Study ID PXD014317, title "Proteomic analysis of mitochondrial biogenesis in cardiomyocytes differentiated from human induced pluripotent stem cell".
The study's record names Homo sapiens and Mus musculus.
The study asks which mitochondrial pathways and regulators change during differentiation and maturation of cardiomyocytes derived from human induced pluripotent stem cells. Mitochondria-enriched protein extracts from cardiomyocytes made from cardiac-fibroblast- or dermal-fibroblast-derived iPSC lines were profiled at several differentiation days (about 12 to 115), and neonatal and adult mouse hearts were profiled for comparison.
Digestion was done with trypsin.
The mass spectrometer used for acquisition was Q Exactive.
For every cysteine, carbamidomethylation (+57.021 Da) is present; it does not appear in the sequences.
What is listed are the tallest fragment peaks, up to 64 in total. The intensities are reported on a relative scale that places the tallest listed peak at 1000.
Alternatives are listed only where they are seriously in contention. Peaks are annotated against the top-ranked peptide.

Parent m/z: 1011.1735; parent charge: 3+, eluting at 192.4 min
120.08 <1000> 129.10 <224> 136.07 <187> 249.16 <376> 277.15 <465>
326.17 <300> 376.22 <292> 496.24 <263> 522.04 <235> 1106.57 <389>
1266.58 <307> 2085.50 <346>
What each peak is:
120.08  immonium F
277.15  b2
1106.57  y10
249.16  a2
1266.58  y11
326.17  int. PLD
376.22  b3
496.24  y4
129.10  y1-H2O
136.07  immonium Y
Peptide call: YLVLFFYPLDFTFVCPTEIVAFSDK
Certainty: 60%
Competing matches: something else - 40%